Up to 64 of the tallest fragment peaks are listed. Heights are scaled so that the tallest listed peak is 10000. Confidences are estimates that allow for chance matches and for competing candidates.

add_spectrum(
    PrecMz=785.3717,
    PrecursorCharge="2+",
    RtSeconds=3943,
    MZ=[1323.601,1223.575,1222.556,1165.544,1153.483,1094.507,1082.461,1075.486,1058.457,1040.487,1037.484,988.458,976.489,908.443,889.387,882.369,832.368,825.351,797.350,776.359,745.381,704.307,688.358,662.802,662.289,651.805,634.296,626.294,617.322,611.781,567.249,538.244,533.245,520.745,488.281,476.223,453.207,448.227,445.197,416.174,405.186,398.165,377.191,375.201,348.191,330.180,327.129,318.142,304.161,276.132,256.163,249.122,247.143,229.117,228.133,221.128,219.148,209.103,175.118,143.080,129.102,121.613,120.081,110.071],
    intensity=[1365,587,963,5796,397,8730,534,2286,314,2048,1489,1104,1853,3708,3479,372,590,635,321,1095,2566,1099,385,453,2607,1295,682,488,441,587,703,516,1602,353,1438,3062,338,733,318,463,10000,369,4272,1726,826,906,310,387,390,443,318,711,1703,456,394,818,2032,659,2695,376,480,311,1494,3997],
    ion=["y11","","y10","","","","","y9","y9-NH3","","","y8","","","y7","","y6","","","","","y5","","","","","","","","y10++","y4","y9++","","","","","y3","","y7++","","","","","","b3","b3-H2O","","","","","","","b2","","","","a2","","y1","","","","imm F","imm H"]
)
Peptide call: VFTFSVGQHNYDR, 90%
Theoretical neutral mass: 1568.7372 Da | Mass error: -5.3 ppm | Cleavages seen: 10 of 12 | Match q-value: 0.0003 | Species: Homo sapiens | Observed mass: 1568.729 Da | Residues whose order the peaks leave open: V1-F2, Y11-D12

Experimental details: This one is from Homo sapiens. Brain homogenised, sarkosyl-insoluble fraction isolated, FASP digestion with trypsin, C18 desalting; nanoLC (120 min gradient, C18) on Q Exactive, label-free DDA with HCD. Sample details: material: brain tissue, Brodmann area 39; extract: sarkosyl-insoluble fraction; clinical group: progressive supranuclear palsy. Protease for the digest: trypsin. Precursors were fragmented using HCD; instrument: Q Exactive HF.